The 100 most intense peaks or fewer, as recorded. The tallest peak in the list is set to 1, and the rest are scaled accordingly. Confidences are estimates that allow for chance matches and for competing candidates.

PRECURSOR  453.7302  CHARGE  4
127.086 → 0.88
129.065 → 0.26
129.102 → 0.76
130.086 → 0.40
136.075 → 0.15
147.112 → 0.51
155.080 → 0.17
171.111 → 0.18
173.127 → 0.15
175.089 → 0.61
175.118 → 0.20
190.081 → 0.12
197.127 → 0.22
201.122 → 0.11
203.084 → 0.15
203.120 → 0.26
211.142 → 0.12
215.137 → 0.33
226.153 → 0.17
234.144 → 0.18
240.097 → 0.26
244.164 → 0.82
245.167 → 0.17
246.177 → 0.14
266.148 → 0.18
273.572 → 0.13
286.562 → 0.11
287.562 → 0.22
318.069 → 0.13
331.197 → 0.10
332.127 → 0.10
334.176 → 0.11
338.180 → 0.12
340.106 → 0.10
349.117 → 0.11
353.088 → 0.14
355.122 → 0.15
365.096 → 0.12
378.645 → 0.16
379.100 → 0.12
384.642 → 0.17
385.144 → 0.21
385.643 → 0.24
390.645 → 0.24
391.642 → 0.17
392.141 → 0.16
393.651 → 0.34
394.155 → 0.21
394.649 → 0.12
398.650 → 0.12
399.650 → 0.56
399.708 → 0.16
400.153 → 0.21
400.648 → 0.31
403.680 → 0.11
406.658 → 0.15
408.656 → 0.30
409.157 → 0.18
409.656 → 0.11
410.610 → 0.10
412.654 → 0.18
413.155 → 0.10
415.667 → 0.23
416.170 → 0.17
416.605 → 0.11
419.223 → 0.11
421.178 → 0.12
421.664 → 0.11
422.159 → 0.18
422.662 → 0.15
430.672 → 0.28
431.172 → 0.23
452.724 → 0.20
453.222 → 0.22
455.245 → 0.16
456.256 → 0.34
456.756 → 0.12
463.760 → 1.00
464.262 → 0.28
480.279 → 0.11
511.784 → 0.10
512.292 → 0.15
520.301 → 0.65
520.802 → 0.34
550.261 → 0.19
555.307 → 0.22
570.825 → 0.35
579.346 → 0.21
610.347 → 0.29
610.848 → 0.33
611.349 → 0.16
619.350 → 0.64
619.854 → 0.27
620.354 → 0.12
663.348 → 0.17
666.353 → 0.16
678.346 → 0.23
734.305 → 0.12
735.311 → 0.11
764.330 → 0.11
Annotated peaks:
147.11  y1
244.16  y2
463.76  y8^2
520.30  y9^2
570.83  y10^2
619.35  y11^2
203.08  b2
332.13  b3
129.10  y1-H2O
130.09  y1-NH3
226.15  y2-H2O
511.78  y9-NH3^2
610.35  y11-H2O^2
175.09  a2
456.26  int. IGER
245.17  y2 13C
464.26  y8^2 13C
520.80  y9^2 13C
610.85  y11-H2O^2 13C
611.35  y11-H2O^2 13C2
619.85  y11^2 13C
620.35  y11^2 13C2
Sequences that fit:
#1 AMEQDPTIGERPSRPK, almost certain, 98%
PTMs: none
Elemental formula: C75H126N24O26S
Monoisotopic mass: 1810.8996 Da
Precursor error: -4.3 ppm
Intensity explained: 37%
Bonds covered: 8 of 15
Protein: 6,7-dimethyl-8-ribityllumazine synthase (ribE, A0A0K2G9T0)
Species: Nitrospira moscoviensis

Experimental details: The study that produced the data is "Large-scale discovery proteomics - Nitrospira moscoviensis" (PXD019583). The sample was prepared from Nitrospira moscoviensis. Sample conditions: run type: fraction series; strain: M-1; genome: NZ_CP011801.1; material: cells; medium: NOB mineral salts medium with nitrite; setting: membrane bioreactor, steady state; extract: soluble protein fraction, high pH reversed-phase fractionated; fraction: high pH fraction 2. Enzyme used for proteolysis: trypsin. Data were collected on Q Exactive.